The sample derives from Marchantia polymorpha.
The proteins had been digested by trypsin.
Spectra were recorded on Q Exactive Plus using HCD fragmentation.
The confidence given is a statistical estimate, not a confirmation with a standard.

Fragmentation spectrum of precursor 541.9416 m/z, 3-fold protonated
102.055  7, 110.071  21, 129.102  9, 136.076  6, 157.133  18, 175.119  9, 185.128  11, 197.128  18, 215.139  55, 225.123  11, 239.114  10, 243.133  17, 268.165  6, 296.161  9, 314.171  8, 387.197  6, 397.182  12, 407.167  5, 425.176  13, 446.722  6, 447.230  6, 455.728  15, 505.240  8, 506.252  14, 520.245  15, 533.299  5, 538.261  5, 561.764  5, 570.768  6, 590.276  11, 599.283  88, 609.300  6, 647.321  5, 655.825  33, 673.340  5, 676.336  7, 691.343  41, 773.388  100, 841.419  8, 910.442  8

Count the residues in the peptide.
Its length is 15 residues.

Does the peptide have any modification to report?
No, nothing to report.

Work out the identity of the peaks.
{"a1": 102.055, "H immonium": 110.071, "LA-CO internal": 157.133, "y1": 175.119, "LA internal": 185.128, "a2": 215.139, "b2-H2O": 225.123, "TH internal": 239.114, "b2": 243.133, "b3-H2O": 296.161, "b3": 314.171, "y7(2+)": 387.197, "GETH internal": 425.176, "y8-H2O(2+)": 446.722, "y4": 447.230, "y8(2+)": 455.728, "y9(2+)": 506.252, "y10-H2O(2+)": 561.764, "y10(2+)": 570.768, "y11-H2O(2+)": 590.276, "y11(2+)": 599.283, "y12(2+)": 655.825, "y6": 676.336, "y13(2+)": 691.343, "y7": 773.388, "y8": 910.442}

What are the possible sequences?
#1 ELALGETHPTQQGSR [near certain, 99%]

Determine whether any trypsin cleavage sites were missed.
None.

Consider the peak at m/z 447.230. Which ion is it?
m/z 447.230 corresponds to y4, i.e. the last 4 residues (QGSR), charge 1+.